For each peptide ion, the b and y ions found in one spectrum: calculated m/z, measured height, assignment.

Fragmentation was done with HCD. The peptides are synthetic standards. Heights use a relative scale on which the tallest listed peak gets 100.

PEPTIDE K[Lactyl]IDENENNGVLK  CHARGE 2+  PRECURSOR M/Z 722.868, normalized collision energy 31
147.113 58 y1
260.197 17 y2
314.207 31 b2
359.265 5 y3
401.185 11 b6 2+
416.287 13 y4
429.234 16 b3
458.206 11 b7 2+
530.330 6 y5
558.277 17 b4
644.373 20 y6
649.815 4 b11 2+
672.320 5 b5
773.415 13 y7
801.362 2 b6
887.458 31 y8
1016.501 27 y9
1086.470 1 b9
1131.528 100 y10

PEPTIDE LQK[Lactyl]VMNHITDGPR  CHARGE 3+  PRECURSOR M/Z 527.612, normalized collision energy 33
175.119 23 y1
242.150 20 b2
272.172 4 y2
329.193 100 y3
398.209 22 y7 2+
442.266 14 b3
444.220 8 y4
455.230 17 y8 2+
462.242 4 b7 2+
520.751 20 y9 2+
541.334 3 b4
545.268 80 y5
570.285 26 y10 2+
655.332 6 b11 2+
658.352 42 y6
670.343 47 y11 2+
734.372 10 y12 2+
795.411 22 y7
909.454 22 y8
923.477 3 b7
1040.494 34 y9
1139.563 13 y10

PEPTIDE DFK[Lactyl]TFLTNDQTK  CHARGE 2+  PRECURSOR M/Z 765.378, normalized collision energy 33
147.113 14 y1
248.160 11 y2
263.103 11 b2
376.219 11 y3
463.219 67 b3
491.246 16 y4
564.266 10 b4
605.289 23 y5
634.330 5 y10 2+
706.337 65 y6
707.864 7 y11 2+
819.421 54 y7
966.489 78 y8
1067.537 100 y9
1267.653 15 y10

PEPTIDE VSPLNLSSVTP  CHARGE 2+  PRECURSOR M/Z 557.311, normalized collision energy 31
116.071 100 y1
187.108 11 b2
217.118 33 y2
316.187 1 y3
403.219 1 y4
511.287 3 b5
603.335 2 y6
624.372 7 b6
711.404 3 b7
717.378 2 y7
798.436 3 b8
830.462 1 y8
897.504 4 b9
927.515 1 y9
998.552 4 b10

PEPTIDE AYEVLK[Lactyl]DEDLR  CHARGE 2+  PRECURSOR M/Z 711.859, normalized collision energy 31
175.119 34 y1
235.108 100 b2
288.203 65 y2
324.153 2 y5 2+
364.150 68 b3
388.713 1 b6 2+
403.230 7 y3
424.211 5 y6 2+
463.219 20 b4
480.753 14 y7 2+
530.288 1 y8 2+
532.273 20 y4
576.303 6 b5
594.809 1 y9 2+
647.299 48 y5
776.419 2 b6
847.416 56 y6
891.446 1 b7
960.500 68 y7
1059.568 44 y8
1188.611 27 y9
1351.674 1 y10

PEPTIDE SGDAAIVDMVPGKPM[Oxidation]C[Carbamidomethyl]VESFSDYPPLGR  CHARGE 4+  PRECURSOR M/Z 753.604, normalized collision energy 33
145.061 13 b2
175.119 16 y1
221.642 9 y4 2+
232.140 7 y2
260.088 39 b3
270.169 47 y5 2+
331.125 12 b4
345.224 4 y3
351.700 2 y6 2+
402.162 34 b5
442.277 67 y4
515.246 16 b6
539.330 100 y5
614.314 6 b7
702.393 34 y6
729.341 8 b8
817.420 9 y7
860.382 8 b9
904.452 12 y8
959.450 7 b10
1051.521 4 y9
1138.553 7 y10
1267.595 9 y11

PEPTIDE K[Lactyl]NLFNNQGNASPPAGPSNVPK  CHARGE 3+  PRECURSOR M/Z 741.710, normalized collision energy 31
147.113 9 y1
244.166 38 y2
288.163 11 b4 2+
315.166 30 b2
321.184 1 y6 2+
343.234 6 y3
349.695 2 y7 2+
402.206 7 b6 2+
428.250 23 b3
433.740 22 y9 2+
466.235 2 b7 2+
482.267 100 y10 2+
494.746 6 b8 2+
525.783 1 y11 2+
544.309 1 y5
551.767 7 b9 2+
575.319 21 b4
587.286 35 b10 2+
618.323 5 y13 2+
641.362 10 y6
689.362 9 b5
698.383 20 y7
710.863 4 y15 2+
767.884 2 y16 2+
769.420 1 y8
803.405 11 b6
866.473 43 y9
931.463 2 b7
954.982 2 y19 2+
963.526 68 y10
988.485 7 b8
990.482 2 b19 2+
1050.558 12 y11
1102.528 2 b9
1121.595 3 y12
1173.565 1 b10
1260.597 1 b11
1292.659 1 y14
1582.761 1 b15

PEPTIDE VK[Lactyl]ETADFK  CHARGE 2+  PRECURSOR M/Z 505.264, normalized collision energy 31
147.113 29 y1
294.181 93 y2
300.192 63 b2
409.208 11 y3
429.234 16 b3
432.211 1 b7 2+
455.729 25 y7 2+
480.245 9 y4
530.282 4 b4
581.293 29 y5
601.319 3 b5
710.336 100 y6
716.346 6 b6
863.415 1 b7
910.452 54 y7